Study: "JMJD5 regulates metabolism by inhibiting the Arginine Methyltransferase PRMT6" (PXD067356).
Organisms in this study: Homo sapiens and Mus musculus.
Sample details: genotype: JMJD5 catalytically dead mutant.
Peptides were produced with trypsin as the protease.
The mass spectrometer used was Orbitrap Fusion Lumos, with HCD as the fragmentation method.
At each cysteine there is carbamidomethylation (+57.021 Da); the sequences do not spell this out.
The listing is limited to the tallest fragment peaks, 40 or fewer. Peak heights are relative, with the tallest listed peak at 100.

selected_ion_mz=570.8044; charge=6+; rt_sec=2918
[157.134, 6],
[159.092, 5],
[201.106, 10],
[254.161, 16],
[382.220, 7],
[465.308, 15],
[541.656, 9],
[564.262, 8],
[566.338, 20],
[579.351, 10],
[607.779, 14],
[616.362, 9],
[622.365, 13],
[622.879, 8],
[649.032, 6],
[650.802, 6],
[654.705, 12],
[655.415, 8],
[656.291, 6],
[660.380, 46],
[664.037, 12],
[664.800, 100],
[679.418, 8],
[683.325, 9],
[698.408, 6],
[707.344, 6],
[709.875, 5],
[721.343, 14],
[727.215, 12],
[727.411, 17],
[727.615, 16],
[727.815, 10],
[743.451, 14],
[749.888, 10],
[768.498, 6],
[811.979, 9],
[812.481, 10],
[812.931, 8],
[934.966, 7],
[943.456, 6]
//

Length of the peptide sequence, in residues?
Its length is 28 residues.

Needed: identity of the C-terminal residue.
K, that is, lysine.

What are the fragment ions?
465.308: y7++
566.338: y9++ +SD
622.879: y10++ +L
679.418: y11++ +L
743.451: y12++ +Q
811.979: y13++ +H
541.656: y13+++
579.351: y14+++ +L
622.365: y15+++ +E
660.380: y16+++ +N
254.161: b2 +RP
382.220: b3 +Q
683.325: b5 +WD
564.262: b9++
607.779: b10++ +S
664.800: b11++ +N
721.343: b12++ +L
656.291: b11-NH3++
159.092: immonium W
812.481: y13++ isotope

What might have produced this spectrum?
RPQWDCRGASNLNELHQLLSDIMIRRLK
Est. probability: 99%

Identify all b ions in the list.
b2, b3, b5, b9, b10, b11 and b12.